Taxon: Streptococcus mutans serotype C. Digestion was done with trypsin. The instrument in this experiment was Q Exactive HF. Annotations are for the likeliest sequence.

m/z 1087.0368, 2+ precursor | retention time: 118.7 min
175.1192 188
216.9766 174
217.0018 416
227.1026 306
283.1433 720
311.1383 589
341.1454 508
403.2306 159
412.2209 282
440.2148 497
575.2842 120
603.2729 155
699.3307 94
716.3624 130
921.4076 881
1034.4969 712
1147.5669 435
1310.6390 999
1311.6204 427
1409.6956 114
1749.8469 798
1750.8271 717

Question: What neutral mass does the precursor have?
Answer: 2172.059 Da, from (m/z − 1.00728) × 2.

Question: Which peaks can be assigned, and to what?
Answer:
- 175.1192: y_1+
- 227.1026: PE internal
- 283.1433: a_2+
- 311.1383: b_2+
- 341.1454: PEN internal
- 403.2306: y_3+
- 440.2148: PENV internal
- 603.2729: PENVY internal
- 716.3624: PENVYI internal
- 921.4076: y_8+
- 1034.4969: y_9+
- 1147.5669: y_10+
- 1310.6390: y_11+
- 1409.6956: y_12+
- 1749.8469: y_15+

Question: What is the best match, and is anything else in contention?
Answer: FYIPENVYIIGTMNDIDR
Match confidence: almost certain

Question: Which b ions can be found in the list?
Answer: b2.

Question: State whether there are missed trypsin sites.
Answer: Count: 0.

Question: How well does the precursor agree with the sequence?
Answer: theoretical_mz=1087.0353; error=+1.3 ppm.